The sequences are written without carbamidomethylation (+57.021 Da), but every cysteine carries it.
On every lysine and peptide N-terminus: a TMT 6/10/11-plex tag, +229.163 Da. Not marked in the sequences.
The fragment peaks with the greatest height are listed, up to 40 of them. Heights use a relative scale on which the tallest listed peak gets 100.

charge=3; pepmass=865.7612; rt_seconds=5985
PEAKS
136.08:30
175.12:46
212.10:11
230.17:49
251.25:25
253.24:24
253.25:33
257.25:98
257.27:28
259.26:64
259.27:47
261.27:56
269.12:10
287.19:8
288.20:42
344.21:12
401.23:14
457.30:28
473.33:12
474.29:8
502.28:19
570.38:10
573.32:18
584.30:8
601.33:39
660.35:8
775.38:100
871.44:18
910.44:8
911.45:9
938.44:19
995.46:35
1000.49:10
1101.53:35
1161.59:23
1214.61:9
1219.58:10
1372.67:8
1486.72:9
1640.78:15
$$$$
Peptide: GNTASDYGPNGTITEMRPSELR
Est. probability: 99%
Close rivals: none in contention
Chemical formula: C105[13C]4H176N31[15N]O39S
Precursor error: +0.8 ppm
Explained intensity: 53%
From protein: ParB/Sulfiredoxin domain-containing protein (MGAL_10B008105, A0A8B6G794)
Position in protein: 2-23
Organism: Mytilus galloprovincialis
Precursor neutral mass: 2594.262 Da
Order taken from the database: P9-R17, P18-E20
Identified fragments:
ion	m/z
y1	175.12
y2	288.20
y5	601.33
b1	287.19
b2	401.23
b3	502.28
b4	573.32
b5	660.35
b6	775.38
b7	938.44
b8	995.46
y5-NH3	584.30
y7-NH3	871.44
y8-NH3	1000.49
y9-NH3	1101.53
y10-NH3	1214.61
y12-NH3	1372.67
y13-NH3	1486.72
a3	474.29
PN internal	212.10
GPN internal	269.12
imm Y	136.08
cleaved tag	230.17

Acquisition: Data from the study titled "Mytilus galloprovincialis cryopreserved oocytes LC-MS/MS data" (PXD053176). The sample was taken from Mytilus galloprovincialis. Conditions of this sample: material: oocytes; multiplexed conditions: seawater control, DMSO 1.5 M, ethylene glycol 1.5 M, each cryoprotectant with flash freezing or monitored slow freezing; fraction: 3. Protease used: trypsin. Instrument: LTQ Orbitrap Elite.